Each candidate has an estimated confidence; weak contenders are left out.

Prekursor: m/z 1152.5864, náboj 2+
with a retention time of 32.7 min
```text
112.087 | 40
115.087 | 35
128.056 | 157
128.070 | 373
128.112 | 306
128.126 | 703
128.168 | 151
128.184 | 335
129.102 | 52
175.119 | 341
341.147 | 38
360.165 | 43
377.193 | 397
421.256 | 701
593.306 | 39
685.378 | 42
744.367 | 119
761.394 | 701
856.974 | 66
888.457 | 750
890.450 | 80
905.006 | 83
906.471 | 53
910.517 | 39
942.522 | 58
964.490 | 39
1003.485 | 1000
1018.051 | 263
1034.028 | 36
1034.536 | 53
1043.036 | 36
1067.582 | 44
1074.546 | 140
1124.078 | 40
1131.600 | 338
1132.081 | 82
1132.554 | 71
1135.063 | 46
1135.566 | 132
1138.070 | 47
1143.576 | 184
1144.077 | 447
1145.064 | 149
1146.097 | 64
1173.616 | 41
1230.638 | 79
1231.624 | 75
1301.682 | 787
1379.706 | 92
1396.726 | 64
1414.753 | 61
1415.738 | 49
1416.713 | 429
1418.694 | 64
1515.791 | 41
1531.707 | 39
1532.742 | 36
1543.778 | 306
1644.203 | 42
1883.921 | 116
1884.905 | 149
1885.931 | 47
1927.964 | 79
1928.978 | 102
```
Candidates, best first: {"GYRPVSIDDAGVALEPAGDFVR": 0.99}
Formula: C102H158N28O33; Theoretical neutral mass: 2303.1546 Da; Taxon: Akkermansia muciniphila; Observed mass: 2303.158 Da
Fragment ions: [(112.087, "immonium R-NH3"), (175.119, "y1"), (341.147, "PAGD internal"), (360.165, "b3-NH3"), (377.193, "b3"), (421.256, "y3"), (593.306, "y5"), (744.367, "y7-NH3"), (761.394, "y7"), (888.457, "b8"), (964.490, "y19++"), (1003.485, "b9"), (1034.028, "y20-NH3++"), (1034.536, "y20-NH3++ M+1"), (1074.546, "y10"), (1124.078, "y21++"), (1143.576, "p-H2O++"), (1144.077, "p-NH3++"), (1173.616, "y11"), (1230.638, "y12"), (1301.682, "y13"), (1396.726, "b14-H2O"), (1416.713, "y14"), (1543.778, "b15"), (1883.921, "b19"), (1927.964, "y19"), (1928.978, "y19 M+1")]

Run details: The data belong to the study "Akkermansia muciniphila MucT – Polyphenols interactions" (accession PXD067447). The sample under study is from Akkermansia muciniphila ATCC BAA-835. Digestion of the proteins employed trypsin. Fragmentation was carried out by HCD, with Orbitrap Exploris 480 as the instrument.